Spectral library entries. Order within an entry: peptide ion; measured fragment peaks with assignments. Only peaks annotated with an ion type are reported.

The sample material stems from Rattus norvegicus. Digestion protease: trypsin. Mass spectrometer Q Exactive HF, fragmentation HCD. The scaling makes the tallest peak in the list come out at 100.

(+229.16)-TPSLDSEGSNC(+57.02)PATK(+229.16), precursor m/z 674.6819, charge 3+
102.055 6 imm. E
133.043 10 imm. C(cam)
141.102 3 internal PA-CO
145.062 2 internal GS
169.097 5 internal PA
199.072 3 internal SE-H2O
202.083 4 internal SN
217.083 2 internal SE
230.171 9 tag ion
241.093 2 internal GSN-H2O
259.104 3 internal GSN
274.105 2 internal SEG
275.081 5 internal NC(+57.02)
303.223 2 a1
314.206 6 y4-H2O++
323.209 11 y4++
331.218 14 b1
376.276 23 y1
403.226 4 y5++
419.134 4 internal GSNC(+57.02)
477.325 32 y2
515.303 7 b3
530.349 2 y3-H2O
548.362 22 y3
600.389 2 a4
627.404 4 y4-H2O
628.389 13 b4
645.415 100 y4
689.314 12 y11-NH3++
743.416 27 b5
805.443 10 y5
812.433 7 b6-H2O
830.446 13 b6
902.455 2 y6-NH3
919.484 3 y6
931.490 2 a7
932.487 3 a7 iso1
941.477 3 b7-H2O
959.491 16 b7
1085.527 4 b9-H2O
1103.537 8 b9
1217.593 8 b10
Assignment confidence: 99%

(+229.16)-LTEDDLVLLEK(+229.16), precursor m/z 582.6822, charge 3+
102.056 11 imm. E
230.171 43 tag ion
343.254 14 b1
376.276 100 y1
487.306 7 y2-H2O
505.319 88 y2
618.404 59 y3
688.374 9 b4
731.491 35 y4
803.401 89 b5
888.495 7 a6
916.485 80 b6
1015.554 43 b7
1128.631 8 b8
Assignment confidence: 99%

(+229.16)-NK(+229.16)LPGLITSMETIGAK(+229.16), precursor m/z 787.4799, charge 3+
102.056 10 imm. E
230.171 61 tag ion
376.276 83 y1
407.781 19 b3++
447.314 20 y2
504.335 100 y3
541.361 46 b6++
597.903 42 b7++
617.420 36 y4
648.429 30 b8++
682.940 19 b9-H2O++
691.944 33 b9++
718.469 34 y5
757.467 15 b10++
814.558 13 b3
821.988 36 b11++
847.513 25 y6
863.509 16 b12-H2O++
872.509 27 b12++
978.555 13 y7
1065.583 14 y8
1166.634 20 y9
Assignment confidence: 99%